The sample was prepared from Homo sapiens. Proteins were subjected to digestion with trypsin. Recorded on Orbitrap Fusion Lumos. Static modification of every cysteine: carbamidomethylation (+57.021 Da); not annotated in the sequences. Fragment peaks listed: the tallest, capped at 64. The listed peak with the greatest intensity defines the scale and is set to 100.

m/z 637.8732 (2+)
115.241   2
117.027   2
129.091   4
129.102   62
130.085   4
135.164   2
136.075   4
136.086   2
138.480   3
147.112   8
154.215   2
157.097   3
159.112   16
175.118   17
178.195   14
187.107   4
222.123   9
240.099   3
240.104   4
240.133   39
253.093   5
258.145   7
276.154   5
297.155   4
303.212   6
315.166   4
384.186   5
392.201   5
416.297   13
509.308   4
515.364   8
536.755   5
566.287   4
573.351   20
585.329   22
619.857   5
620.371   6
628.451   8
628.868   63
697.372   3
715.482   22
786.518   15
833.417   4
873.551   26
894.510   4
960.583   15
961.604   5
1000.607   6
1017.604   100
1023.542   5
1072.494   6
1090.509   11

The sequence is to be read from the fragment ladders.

The precursor has m/z 637.8732 and charge 2+, which gives a neutral mass of 1273.732 Da.

From the C-terminus, the y series, with water plus one proton (19.018) as its origin:
y1 175.118: +156.100 = R
y2 303.212: +128.094 = K
y3 416.297: +113.085 = L/I
y4 515.364: +99.067 = V
y5 628.451: +113.087 = L/I
y6 715.482: +87.031 = S
y7 786.518: +71.036 = A
y8 873.551: +87.033 = S
y9 960.583: +87.032 = S
y10 1017.604: +57.021 = G
Remaining mass between the last y ion and MH+: 257.14 = a gap that may be A + W, or E + K, or R + T (this step gives no order)

From a start of one proton (1.007), the b ions read from the N-terminal end:
b2 258.145: +257.138 = a gap that may be E + K, or R + T (this step gives no order)
b3 315.166: +57.021 = G

Putting the steps together: [gap 257.138]GSSASLVLKR. This is not a full sequence. L = Leu or Ile.

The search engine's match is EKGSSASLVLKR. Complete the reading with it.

EK weighs 257.138, for the gap of 257.138.
The peptide's calculated mass is 1273.735 Da.

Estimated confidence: 99%
Annotated peaks: 175.118 (y1), 240.133 (b2-H2O), 258.145 (b2), 297.155 (b3-H2O), 303.212 (y2), 315.166 (b3), 384.186 (b4-H2O), 416.297 (y3), 509.308 (y10^2+), 515.364 (y4), 573.351 (y11^2+), 628.451 (y5), 628.868 (parent-H2O^2+), 715.482 (y6), 786.518 (y7), 873.551 (y8), 960.583 (y9), 1017.604 (y10)